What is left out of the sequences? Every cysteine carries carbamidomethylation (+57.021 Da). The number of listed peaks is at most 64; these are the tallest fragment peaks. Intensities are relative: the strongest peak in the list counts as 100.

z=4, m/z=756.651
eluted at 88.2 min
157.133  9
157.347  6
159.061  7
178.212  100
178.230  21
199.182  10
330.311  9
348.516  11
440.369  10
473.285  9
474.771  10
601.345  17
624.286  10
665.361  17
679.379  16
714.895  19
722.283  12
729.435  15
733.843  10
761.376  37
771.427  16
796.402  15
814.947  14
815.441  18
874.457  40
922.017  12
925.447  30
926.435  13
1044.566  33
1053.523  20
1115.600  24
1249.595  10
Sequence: SVLHEVMEQQTLSIAK[GG]AGIICQLNAR
ID confidence: 99%
Cleavages seen: 15 of 25
Source protein: DNA replication licensing factor MCM4 (MCM4, P33991)
Protein positions: 585-610
Species: Homo sapiens
Matched peaks:
473.285: y4
601.345: y5
761.376: y6
874.457: y7
1044.566: y9
1115.600: y10
679.379: y11^2+
714.895: y12^2+
771.427: y13^2+
814.947: y14^2+
922.017: y16^2+
665.361: b6
796.402: b7
925.447: b8
1053.523: b9

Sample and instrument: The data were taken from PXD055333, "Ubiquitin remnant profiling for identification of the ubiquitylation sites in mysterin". Sample organism: Homo sapiens. The study maps ubiquitylation sites in the ubiquitin ligase mysterin by ubiquitin remnant (K-ε-GG) profiling. HEK293T cells transiently expressed FLAG-tagged wild-type mysterin or its RING finger, RZ finger, ATPase, or combined mutants, or an empty mock control, each in duplicate. Sample details: strain: HEK293T; material: cells; extract: K-ε-GG ubiquitin remnant peptide enrichment. Digestion was done with trypsin. The measurements used Orbitrap Fusion Lumos as the mass spectrometer and HCD for fragmentation.